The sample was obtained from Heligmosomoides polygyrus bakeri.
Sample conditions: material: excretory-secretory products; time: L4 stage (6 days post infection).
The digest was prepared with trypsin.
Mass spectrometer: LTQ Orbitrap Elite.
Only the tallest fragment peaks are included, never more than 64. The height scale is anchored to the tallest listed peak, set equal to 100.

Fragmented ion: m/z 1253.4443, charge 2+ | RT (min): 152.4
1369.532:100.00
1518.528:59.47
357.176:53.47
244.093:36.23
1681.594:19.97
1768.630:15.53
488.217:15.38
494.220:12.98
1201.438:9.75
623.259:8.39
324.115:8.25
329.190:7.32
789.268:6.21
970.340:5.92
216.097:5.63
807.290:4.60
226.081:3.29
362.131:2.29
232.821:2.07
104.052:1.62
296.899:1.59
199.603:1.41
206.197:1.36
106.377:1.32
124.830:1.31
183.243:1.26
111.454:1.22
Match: NELMC(+45.99)TSYC(+45.99)PANSEC(+45.99)VEGIC(+45.99)R
Chance of being right: 99%
PTMs: methylthio (MMTS) blocking on C5, methylthio (MMTS) blocking on C9, methylthio (MMTS) blocking on C15 and methylthio (MMTS) blocking on C20 | Chemical formula: C96H156N26O34S9 | Share of listed intensity explained: 93% | Bonds covered: 11 of 20 | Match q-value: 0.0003 | Source protein: EGF-like domain-containing protein (HPBE_LOCUS13055, A0A3P7Z4N2) | Taxon: Heligmosomoides polygyrus | Measured neutral mass: 2504.874 Da
Peak identities:
ion	m/z
imm(M)	104.052
a2	216.097
b2-18	226.081
b2	244.093
y2	324.115
b3	357.176
b4	488.217
y4	494.220
y5	623.259
b7-18	807.290
b8-18	970.340
y10	1201.438
y12	1369.532
y13	1518.528
y14	1681.594
y15	1768.630